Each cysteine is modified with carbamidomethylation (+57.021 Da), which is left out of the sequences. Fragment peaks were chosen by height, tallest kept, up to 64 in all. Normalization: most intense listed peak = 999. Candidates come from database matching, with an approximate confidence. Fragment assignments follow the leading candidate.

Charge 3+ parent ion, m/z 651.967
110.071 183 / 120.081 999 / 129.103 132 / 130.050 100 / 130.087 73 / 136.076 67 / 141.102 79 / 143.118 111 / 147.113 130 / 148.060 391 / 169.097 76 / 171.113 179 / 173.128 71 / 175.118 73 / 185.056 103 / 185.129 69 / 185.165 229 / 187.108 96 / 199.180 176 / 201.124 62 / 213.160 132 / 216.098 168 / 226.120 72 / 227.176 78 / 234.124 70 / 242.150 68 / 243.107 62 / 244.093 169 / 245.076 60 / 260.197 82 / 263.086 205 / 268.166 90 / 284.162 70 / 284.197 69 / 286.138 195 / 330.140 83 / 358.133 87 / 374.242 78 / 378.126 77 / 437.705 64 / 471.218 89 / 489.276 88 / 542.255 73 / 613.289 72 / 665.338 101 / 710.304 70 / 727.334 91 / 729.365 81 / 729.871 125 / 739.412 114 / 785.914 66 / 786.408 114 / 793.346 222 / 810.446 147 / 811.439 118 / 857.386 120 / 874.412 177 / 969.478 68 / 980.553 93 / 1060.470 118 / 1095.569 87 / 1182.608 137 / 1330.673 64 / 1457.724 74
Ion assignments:
| m/z | ion |
|---|---|
| 148.060 | y1 |
| 263.086 | y2 |
| 244.093 | b2 |
| 358.133 | b3 |
| 471.218 | b4 |
| 542.255 | b5 |
| 613.289 | b6 |
| 727.334 | b7 |
| 874.412 | b8 |
| 130.050 | y1-H2O |
| 245.076 | y2-H2O |
| 710.304 | b7-NH3 |
| 857.386 | b8-NH3 |
| 969.478 | b9-H2O |
| 216.098 | a2 |
| 330.140 | a3 |
| 374.242 | int(FLL) |
| 378.126 | int(FDD) |
| 120.081 | F immonium |
Hits:
  NENLAANFLLSQNFDDE: secure
Source protein: UV excision repair protein RAD23 homolog A (RAD23A, P54725)
Position in protein: 347-363
Protein's organism: Homo sapiens
Neutral mass: 1952.879 Da
Order not shown by the fragments: N1-E2, L9-D15

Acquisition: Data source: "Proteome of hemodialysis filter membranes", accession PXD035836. Organism: Homo sapiens. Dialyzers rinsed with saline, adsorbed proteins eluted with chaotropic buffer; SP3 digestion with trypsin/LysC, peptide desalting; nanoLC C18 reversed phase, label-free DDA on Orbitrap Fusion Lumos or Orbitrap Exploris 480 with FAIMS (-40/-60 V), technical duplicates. Recorded for this sample: material: hemodialysis membrane eluate; clinical group: end stage renal disease; treatment: hemodialysis; extract: chaotropic buffer elution; time: day 9; method: Orbitrap Exploris 480 with FAIMS. Proteolysis was carried out with trypsin. Fragmented by HCD.